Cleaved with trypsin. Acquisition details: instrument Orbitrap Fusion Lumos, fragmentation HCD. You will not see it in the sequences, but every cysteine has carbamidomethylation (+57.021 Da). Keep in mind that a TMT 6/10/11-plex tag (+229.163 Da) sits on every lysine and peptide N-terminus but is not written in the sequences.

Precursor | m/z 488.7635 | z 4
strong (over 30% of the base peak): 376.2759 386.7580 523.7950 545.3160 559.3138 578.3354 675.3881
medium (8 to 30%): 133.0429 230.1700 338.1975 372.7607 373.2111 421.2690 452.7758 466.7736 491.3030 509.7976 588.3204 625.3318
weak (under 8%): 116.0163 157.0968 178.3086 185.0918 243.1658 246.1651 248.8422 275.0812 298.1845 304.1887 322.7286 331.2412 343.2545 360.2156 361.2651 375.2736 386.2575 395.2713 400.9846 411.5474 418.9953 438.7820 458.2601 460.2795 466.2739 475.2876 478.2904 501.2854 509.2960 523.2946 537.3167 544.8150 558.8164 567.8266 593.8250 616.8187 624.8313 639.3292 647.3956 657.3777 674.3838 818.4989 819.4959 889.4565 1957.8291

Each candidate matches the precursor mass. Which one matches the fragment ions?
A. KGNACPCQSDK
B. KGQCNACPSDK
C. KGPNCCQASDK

The answer is B.

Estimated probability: 0.99
Ion assignments:
b5^2+	523.7950
y4	675.3881
b6^2+	559.3138
b3^2+	386.7580
y1	376.2759
y3	578.3354
b4^2+	466.7736
tag ion	230.1700
imm(C(cam))	133.0429
y2	491.3030
y4^2+	338.1975
b7^2+	639.3292
y4-H2O	657.3777
b2^2+	322.7286
internal-PS-CO	157.0968
internal-PS	185.0918
b4-NH3^2+	458.2601
internal-CN	275.0812